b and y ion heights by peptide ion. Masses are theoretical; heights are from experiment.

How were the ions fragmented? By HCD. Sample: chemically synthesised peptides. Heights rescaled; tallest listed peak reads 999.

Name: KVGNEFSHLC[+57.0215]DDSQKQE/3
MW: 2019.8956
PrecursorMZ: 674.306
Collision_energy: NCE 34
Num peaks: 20
148.060 400 y1
228.171 500 b2
276.119 999 y2
338.177 100 b6++
404.214 800 y3
450.222 800 b8++
506.764 200 b9++
528.278 100 b5
586.779 200 b10++
619.305 200 y5
644.293 300 b11++
701.806 400 b12++
745.322 400 b13++
762.378 300 b7
809.352 300 b14++
873.399 200 b15++
897.373 200 y15++
899.437 300 b8
1009.389 100 y8
1012.521 100 b9

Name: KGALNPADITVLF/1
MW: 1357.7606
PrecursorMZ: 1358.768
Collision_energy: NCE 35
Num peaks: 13
186.124 54 b2
257.161 67 b3
279.170 40 y2
370.245 405 b4
484.288 783 b5
581.341 135 b6
652.378 391 b7
767.405 999 b8
875.487 81 y8
880.489 607 b9
981.536 297 b10
1080.605 257 b11
1193.689 95 b12

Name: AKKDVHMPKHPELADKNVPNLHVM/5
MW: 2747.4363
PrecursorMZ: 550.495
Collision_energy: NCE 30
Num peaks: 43
150.058 230 y1
200.139 160 b2
249.127 160 y2
340.198 210 b6++
355.686 420 y6++
386.186 180 y3
391.550 20 b10+++
405.221 70 y7++
405.718 220 b7++
443.261 240 b4
462.242 300 y8++
466.915 80 b12+++
493.926 30 y13+++
499.270 120 y4
504.610 30 b13+++
518.292 90 b9++
526.277 330 y14+++
528.289 90 b14+++
566.631 100 b15+++
586.821 240 b10++
609.330 190 b16+++
613.313 130 y5
614.661 40 y16+++
619.322 90 y11++
647.012 80 y17+++
647.344 260 b17+++
675.864 90 y12++
679.389 130 b6
680.367 90 b18+++
710.365 999 y6
740.385 120 y13++
750.732 60 b20+++
756.411 50 b13++
769.401 120 y20+++
788.427 110 b21+++
788.911 30 y14++
791.930 50 b14++
809.434 60 y7
810.429 140 b7
849.443 120 b15++
850.442 60 y22+++
857.441 60 y15++
913.491 50 b16++

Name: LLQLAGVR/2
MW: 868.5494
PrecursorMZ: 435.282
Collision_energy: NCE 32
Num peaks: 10
175.119 110 y1
201.627 20 y4++
227.175 150 b2
274.187 20 y2
331.209 170 y3
355.234 100 b3
402.246 420 y4
515.330 559 y5
643.389 999 y6
756.473 170 y7

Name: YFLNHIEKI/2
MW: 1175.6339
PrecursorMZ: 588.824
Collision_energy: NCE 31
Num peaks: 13
132.102 320 y1
260.197 450 y2
311.139 829 b2
389.239 220 y3
507.293 480 y8++
523.277 220 b8++
639.382 270 y5
675.325 300 b5
753.425 509 y6
788.409 250 b6
866.509 999 y7
917.452 380 b7
1013.578 280 y8

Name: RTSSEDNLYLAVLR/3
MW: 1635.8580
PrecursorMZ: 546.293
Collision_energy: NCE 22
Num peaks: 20
175.119 30 y1
286.200 110 y5++
288.203 60 y2
338.648 20 b6++
367.732 190 y6++
387.271 200 y3
395.670 150 b7++
452.212 370 b8++
458.309 729 y4
533.744 220 b9++
561.263 60 b5
571.393 999 y5
590.286 100 b10++
625.804 60 b11++
676.290 100 b6
734.456 819 y6
790.333 719 b7
847.540 40 y7
903.417 669 b8
1066.480 200 b9